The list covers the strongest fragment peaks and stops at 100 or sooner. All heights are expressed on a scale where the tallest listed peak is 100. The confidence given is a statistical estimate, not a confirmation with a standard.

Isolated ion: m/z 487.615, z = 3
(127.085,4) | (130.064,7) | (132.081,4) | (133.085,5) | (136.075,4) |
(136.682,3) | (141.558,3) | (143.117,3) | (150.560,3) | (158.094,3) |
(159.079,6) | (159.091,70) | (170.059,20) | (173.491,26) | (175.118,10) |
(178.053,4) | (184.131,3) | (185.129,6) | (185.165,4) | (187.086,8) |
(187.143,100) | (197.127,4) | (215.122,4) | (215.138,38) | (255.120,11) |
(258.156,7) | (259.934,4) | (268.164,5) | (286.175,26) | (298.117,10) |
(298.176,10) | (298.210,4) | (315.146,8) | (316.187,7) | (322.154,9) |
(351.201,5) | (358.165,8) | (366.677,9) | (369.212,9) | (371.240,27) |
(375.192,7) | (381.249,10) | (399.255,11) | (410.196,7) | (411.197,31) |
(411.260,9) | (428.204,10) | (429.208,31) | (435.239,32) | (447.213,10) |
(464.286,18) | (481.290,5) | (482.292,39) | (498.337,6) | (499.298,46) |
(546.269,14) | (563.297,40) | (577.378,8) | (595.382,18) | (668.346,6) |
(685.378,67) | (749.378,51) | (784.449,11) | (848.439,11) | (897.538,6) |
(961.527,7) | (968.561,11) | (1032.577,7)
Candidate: TLTLALVWQLM[+15.9949]R, 0.99
Modifications: oxidation on M11 | Share of listed intensity explained: 69% | Backbone bonds with an ion: 10 of 11 | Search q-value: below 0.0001
Interpreted peaks: y_1 = 175.118, y_2 = 322.154, y_3 = 435.239, y_4 = 563.297, y_5 = 749.378, y_5^2+ = 375.192, y_6 = 848.439, y_7 = 961.527, y_8 = 1032.577, b_2 = 215.138, b_3 = 316.187, y_1-NH3 = 158.094, y_2-CH4SO = 258.156, y_3-CH4SO = 371.240, y_4-CH4SO = 499.298, y_4-NH3 = 546.269, y_5-CH4SO = 685.378, y_5-NH3^2+ = 366.677, y_6-CH4SO = 784.449, y_8-CH4SO = 968.561, b_2-H2O = 197.127, b_3-H2O = 298.176, b_4-H2O = 411.260, b_5-H2O = 482.292, b_6-H2O = 595.382, a_2 = 187.143, int LA = 185.129, int TLA-H2O = 268.164, int TLA = 286.175, int LAL = 298.210, int WQ = 315.146, immonium W = 159.091

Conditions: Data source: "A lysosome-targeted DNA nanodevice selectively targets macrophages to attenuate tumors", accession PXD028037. Source organism: Mus musculus. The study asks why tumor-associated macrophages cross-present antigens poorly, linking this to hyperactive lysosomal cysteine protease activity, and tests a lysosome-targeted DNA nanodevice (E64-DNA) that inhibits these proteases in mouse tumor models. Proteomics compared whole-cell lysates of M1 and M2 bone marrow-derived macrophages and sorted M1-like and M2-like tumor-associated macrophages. Digest: trypsin. Spectra were acquired by HCD fragmentation; the instrument was Orbitrap Fusion Lumos.